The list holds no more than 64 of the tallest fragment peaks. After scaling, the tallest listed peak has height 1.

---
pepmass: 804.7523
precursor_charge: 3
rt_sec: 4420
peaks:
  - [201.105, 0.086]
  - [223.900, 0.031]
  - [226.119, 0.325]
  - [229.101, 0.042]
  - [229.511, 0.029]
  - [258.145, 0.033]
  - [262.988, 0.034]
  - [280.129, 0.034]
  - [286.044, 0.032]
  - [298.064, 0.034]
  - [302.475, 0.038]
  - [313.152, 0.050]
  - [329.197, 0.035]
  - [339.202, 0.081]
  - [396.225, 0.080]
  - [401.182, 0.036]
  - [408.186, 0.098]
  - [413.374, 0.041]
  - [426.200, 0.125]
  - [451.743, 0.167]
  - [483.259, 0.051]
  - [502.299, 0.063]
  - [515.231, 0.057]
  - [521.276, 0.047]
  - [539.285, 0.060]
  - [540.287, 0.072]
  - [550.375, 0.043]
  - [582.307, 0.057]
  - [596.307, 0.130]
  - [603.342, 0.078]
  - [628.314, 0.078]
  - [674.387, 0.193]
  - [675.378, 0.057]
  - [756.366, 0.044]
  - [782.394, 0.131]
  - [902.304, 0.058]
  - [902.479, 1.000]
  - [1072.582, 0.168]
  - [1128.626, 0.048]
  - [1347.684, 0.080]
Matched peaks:
* 502.299 = y4
* 603.342 = y5
* 674.387 = y6
* 902.479 = y8
* 451.743 = y8 2+
* 1072.582 = y10
* 1347.684 = y13
* 426.200 = b4
* 539.285 = b5
* 596.307 = b6
* 782.394 = b7
* 258.145 = y2-NH3
* 280.129 = b3-H2O
* 408.186 = b4-H2O
* 521.276 = b5-H2O
* 201.105 = int. PM-CO
* 226.119 = int. PQ
* 229.101 = int. PM
* 313.152 = int. SPQ
* 339.202 = int. PQI
* 396.225 = int. PQIG
* 515.231 = int. PMATN
* 582.307 = int. PQIGW
* 628.314 = int. PMATNL
Peptide candidates:
#1 [+42.0106]-ASPQIGWIGLGSMGLPMATNLQK (fairly high)
Formula: C107H174N28O31S2; Theoretical neutral mass: 2411.2341 Da; Matched intensity: 83%; Bond coverage: 10 of 22; Protein match: Chromosome 4, complete genome (FG07882.1, A0A0E0SEI2)

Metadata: Sample: Fusarium graminearum. Recorded for this sample: extract: stress granule-enriched fraction. The enzyme used for digestion was trypsin. Acquisition instrument: Q Exactive.